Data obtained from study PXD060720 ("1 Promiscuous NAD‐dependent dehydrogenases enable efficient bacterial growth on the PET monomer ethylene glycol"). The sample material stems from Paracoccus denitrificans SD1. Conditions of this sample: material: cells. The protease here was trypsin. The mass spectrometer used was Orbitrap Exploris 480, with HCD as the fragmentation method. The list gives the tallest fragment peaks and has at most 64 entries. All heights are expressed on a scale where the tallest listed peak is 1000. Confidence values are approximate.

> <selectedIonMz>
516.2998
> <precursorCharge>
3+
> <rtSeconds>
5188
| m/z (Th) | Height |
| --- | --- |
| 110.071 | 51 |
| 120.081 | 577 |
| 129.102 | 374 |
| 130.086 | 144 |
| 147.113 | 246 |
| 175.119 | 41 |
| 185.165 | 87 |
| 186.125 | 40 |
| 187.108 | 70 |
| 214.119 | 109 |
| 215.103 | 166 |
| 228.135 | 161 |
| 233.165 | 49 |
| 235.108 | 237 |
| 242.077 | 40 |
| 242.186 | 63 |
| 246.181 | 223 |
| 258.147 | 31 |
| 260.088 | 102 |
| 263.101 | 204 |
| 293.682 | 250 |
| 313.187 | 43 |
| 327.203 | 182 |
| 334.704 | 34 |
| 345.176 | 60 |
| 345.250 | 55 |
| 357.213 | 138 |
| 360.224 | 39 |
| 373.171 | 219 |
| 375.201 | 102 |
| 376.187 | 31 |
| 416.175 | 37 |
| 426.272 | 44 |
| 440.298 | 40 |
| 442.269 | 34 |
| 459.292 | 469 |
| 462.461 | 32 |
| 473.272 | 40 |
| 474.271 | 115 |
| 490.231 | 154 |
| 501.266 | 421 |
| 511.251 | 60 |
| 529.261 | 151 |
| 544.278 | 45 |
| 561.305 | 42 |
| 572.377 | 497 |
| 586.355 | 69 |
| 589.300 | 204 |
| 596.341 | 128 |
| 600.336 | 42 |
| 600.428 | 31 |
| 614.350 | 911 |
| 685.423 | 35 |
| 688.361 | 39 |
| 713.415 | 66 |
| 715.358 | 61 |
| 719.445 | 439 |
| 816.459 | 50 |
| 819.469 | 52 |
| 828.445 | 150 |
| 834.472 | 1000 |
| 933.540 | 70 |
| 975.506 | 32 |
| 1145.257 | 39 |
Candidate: LKDSGLVDFLNVVK
ID confidence: high, 99%
Modifications: none | Error: +0.6 ppm | Bond coverage: 11 of 13 | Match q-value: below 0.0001 | Protein: NADH:flavin oxidoreductase/NADH oxidase (Pden_1197, A1B1A8) | Species: Paracoccus denitrificans | Stretches of unproven order: L1-K2, S4-G5
Assigned peaks:
120.081 imm F
129.102 y_1-18
130.086 y_1-17
147.113 y_1
186.125 internal NV-28
187.108 internal VD-28
214.119 internal NV
215.103 internal VD
228.135 internal LN
235.108 internal DF-28
242.077 internal DSG-18
242.186 b_2
246.181 y_2
258.147 internal SGL
260.088 internal DSG
263.101 internal DF
313.187 internal NVV
327.203 internal LNV
345.250 y_3
357.213 b_3
360.224 y_6(2+)
373.171 internal DSGL
375.201 internal FLN
376.187 internal DFL
426.272 internal LNVV
442.269 y_4-17
459.292 y_4
473.272 a_5
474.271 internal FLNV
490.231 internal DFLN
501.266 b_5
572.377 y_5
586.355 a_6
596.341 b_6-18
614.350 b_6
685.423 a_7
713.415 b_7
719.445 y_6
816.459 y_7-18
828.445 b_8
834.472 y_7
933.540 y_8
975.506 b_9